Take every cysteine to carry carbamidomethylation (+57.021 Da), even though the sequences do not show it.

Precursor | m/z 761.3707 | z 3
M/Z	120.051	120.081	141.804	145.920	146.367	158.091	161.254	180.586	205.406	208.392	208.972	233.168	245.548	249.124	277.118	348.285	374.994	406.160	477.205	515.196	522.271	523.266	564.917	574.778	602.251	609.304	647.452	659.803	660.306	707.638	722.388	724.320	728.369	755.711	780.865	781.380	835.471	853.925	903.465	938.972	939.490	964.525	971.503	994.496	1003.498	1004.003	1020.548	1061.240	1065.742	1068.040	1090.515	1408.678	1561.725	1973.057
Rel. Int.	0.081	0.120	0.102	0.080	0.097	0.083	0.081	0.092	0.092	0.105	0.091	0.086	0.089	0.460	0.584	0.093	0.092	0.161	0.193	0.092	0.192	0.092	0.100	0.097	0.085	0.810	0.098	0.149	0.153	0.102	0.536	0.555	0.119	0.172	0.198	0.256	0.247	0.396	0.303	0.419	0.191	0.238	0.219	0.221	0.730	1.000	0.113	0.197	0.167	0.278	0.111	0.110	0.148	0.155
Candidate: FEEAVDRNEK(+100.02)ELLSTVM(+15.99)R
Confidence: near certain, 99%
Elemental formula: C96H156N26O36S; Monoisotopic mass: 2281.0896 Da; Cleavages seen: 9 of 17; Protein: Mitochondrial outer membrane protein OM45 (OM45, P16547); Protein positions: 143-160; Species: Saccharomyces cerevisiae; Precursor neutral mass: 2281.090 Da; Order not shown by the fragments: F1-E2, D6-K10, T15-R18
Explained peaks: immonium F = 120.081, y1-NH3 = 158.091, a2 = 249.124, b2 = 277.118, b3 = 406.160, b4 = 477.205, y4 = 522.271, y5 = 609.304, b10++ = 659.803, b10++ 13C = 660.306, y6 = 722.388, b11++ = 724.320, b12++ = 780.865, y7 = 835.471, y13++ = 853.925, y14++ = 903.465, y15++ = 938.972, y8 = 964.525, y16-CH4SO++ = 971.503, y16-H2O++ = 994.496, y16++ = 1003.498, y16++ 13C = 1004.003

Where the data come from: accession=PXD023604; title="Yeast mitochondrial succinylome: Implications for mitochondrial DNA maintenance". organism=Saccharomyces cerevisiae. Sample details: material: mitochondria (mitoplasts); genotype: wild type; extract: anti-succinyllysine enrichment. The sample was digested using trypsin. The spectra come from LTQ Orbitrap Elite, and fragmentation was by HCD.